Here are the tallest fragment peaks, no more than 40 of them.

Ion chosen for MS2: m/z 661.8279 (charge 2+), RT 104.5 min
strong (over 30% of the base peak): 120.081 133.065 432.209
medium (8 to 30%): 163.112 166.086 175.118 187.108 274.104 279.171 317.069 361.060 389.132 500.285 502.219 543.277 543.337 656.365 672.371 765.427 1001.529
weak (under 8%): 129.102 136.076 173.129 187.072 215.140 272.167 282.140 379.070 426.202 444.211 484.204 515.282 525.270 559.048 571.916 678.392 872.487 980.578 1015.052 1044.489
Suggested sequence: TGDLGVISDGELF
Confidence: very high
Modified residues: none
Elemental formula: C58H91N13O22
Precursor error: +0.8 ppm
Explained intensity: 33%
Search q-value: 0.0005
From protein: Long-chain-fatty-acid--AMP ligase FadD26 (fadD26, P9WQ43)
Location: 446-458
Organism: Mycobacterium tuberculosis
Order not fixed by the main ion series: T1-D3, L4-G5, S8-E11
Ion assignments: 166.086 is y1 +F, 279.171 is y2 +L, 274.104 is b3 +TGD, 444.211 is b5 +LG, 543.277 is b6 +V, 656.365 is b7 +I, 1044.489 is b11, 426.202 is b5-H2O, 525.270 is b6-H2O, 515.282 is a6, 389.132 is int SDGE, 120.081 is imm. F

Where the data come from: The sample comes from Mycobacterium tuberculosis H37Rv. Digestion of the proteins employed trypsin. MS instrument: Orbitrap Eclipse.